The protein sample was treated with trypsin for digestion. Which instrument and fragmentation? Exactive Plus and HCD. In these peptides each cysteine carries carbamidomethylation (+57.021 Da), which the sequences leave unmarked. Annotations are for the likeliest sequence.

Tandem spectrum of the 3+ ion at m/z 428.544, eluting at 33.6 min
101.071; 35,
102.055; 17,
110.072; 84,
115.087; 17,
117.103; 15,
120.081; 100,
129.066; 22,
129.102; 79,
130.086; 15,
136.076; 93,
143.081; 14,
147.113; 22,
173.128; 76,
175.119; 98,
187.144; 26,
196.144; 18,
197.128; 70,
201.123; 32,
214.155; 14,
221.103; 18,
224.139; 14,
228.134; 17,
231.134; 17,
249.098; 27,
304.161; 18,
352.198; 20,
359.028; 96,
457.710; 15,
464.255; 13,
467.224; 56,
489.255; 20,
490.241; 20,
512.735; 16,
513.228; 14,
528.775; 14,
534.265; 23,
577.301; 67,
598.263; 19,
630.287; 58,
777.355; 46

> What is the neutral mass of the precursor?
Take the m/z, subtract 1.00728, multiply what remains by 3, and you get 1282.610 Da.

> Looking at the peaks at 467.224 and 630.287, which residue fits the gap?
A gap of 163.063 fits tyrosine (Y), residue mass 163.063.

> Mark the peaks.
175.12 y1, 304.16 y2, 467.22 y3, 630.29 y4, 777.36 y5, 457.71 y6^2, 512.74 y7-H2O^2, 513.23 y7-NH3^2, 224.14 b2-H2O, 352.20 b3-H2O, 489.26 b4-H2O, 490.24 b4-NH3, 101.07 a1, 214.16 a2, 102.06 E immonium, 110.07 H immonium, 120.08 F immonium, 136.08 Y immonium

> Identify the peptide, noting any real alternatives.
1) QLQHFYYER - 0.99

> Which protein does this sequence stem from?
Acetolactate synthase (Moth_2256, Q2RG96), residues 476 to 484; the same sequence is also encoded elsewhere (other genes: 1).

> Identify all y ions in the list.
y1, y2, y3, y4, y5 and y6.

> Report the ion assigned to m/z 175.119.
m/z 175.119 is identified as y1, representing the last residue (R), charge 1+.